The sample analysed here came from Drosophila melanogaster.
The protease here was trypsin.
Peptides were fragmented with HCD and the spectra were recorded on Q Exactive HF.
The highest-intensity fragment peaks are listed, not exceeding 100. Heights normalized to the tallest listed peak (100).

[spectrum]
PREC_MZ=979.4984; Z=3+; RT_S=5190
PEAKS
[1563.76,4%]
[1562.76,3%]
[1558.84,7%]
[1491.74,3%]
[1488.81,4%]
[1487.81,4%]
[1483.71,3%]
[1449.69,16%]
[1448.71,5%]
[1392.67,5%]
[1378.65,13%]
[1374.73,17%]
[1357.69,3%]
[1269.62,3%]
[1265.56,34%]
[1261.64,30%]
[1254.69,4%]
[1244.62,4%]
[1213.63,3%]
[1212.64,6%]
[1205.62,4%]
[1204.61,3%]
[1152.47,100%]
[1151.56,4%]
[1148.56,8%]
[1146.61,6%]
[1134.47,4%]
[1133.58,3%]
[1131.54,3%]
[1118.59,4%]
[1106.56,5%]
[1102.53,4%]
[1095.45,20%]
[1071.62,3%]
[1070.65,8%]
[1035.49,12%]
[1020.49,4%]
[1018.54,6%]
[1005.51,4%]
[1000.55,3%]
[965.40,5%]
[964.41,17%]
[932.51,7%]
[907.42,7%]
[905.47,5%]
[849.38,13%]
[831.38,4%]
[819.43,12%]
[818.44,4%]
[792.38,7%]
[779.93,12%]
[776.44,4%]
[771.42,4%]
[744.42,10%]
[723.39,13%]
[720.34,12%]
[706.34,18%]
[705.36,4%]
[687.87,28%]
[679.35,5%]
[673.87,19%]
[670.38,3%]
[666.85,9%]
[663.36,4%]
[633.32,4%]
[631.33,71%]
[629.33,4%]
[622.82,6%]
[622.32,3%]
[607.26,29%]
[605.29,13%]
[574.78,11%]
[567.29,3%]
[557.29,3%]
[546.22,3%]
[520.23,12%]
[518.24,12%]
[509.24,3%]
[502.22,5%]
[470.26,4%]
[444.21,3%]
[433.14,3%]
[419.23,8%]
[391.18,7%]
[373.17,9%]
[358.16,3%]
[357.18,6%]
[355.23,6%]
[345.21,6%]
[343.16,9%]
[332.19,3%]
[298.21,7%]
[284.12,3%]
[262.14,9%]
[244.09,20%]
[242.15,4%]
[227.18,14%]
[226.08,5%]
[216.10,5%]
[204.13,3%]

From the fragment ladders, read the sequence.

For precursor m/z 979.4984 and charge 3+: neutral mass 2935.473 Da.

y series, C-terminal residue first, counted from water plus a proton (19.018):
y2 262.14: +243.12 = a gap that could be D + K, or R + S
y3 391.18: +129.04 = E
y4 520.23: +129.05 = E
y5 607.26: +87.03 = S
y6 720.34: +113.08 = L/I
y7 849.38: +129.04 = E
y8 964.41: +115.03 = D
y9 1095.45: +131.04 = M
y10 1152.47: +57.02 = G
y11 1265.56: +113.09 = L/I
y12 1378.65: +113.09 = L/I
y13 1449.69: +71.04 = A
y14 1562.76: +113.07 = L/I
Last y ion to whole peptide (MH+): 1373.72 = an unassigned stretch

b ions: N-terminus first, starting mass one proton (1.007):
b2 227.18: +226.17 = maybe L/I + L/I
b3 355.23: +128.05 = Q
b4 470.26: +115.03 = D
b5 633.32: +163.06 = Y
b6 818.44: +185.12 = K(+57.02)
b7 905.47: +87.03 = S
b9 1146.61: +241.14 = a gap that could be L/I + Q
b10 1261.64: +115.03 = D
b11 1374.73: +113.09 = L/I
b12 1487.81: +113.08 = L/I
b13 1558.84: +71.03 = A

The steps fix (226.17 Da)QDYK[Carbamidomethyl]S(241.14 Da)DLLALLGMDELSEE(243.12 Da), where a mass stands for residues that they leave open. Any L could be I.

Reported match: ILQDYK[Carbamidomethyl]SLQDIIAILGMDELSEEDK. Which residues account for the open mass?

226.17 Da is IL, whose residues add up to 226.168.
241.14 Da is LQ, whose residues add up to 241.143.
243.12 Da is DK, whose residues add up to 243.122.
Peptide mass: 2935.474 Da (calculated).

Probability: 90%
Fragment annotation:
  1152.47 y10+
  631.33 b10++
  1265.56 y11+
  1261.64 b10+
  607.26 y5+
  687.87 b11++
  244.09 QD internal
  1095.45 y9+
  964.41 y8+
  1374.73 b11+
  1449.69 y13+
  227.18 b2+
  1378.65 y12+
  849.38 y7+
  720.34 y6+
  779.93 b13++
  520.23 y4+
  744.42 b12++
  262.14 y2+
  373.17 y3-H2O+
  1558.84 b13+
  391.18 y3+
  298.21 IIA internal
  1146.61 b9+
  622.82 b10-NH3++
  357.18 LQD internal
  355.23 b3+
  502.22 y4-H2O+
  216.10 QD-CO internal
  679.35 b11-NH3++
  905.47 b7+
  242.15 LQ internal
  470.26 b4+
  1134.47 y10-H2O+
  1488.81 b12+ isotope
  818.44 b6+
  831.38 y7-H2O+
  1244.62 b10-NH3+
  633.32 b5+
  1487.81 b12+
  1563.76 y14+ isotope
  771.42 b13-NH3++
  358.16 DEL internal
  1562.76 y14+
  433.14 GMDE internal
  1357.69 b11-NH3+
  1000.55 b8-H2O+
  444.21 SLQD internal
  622.32 b10-H2O++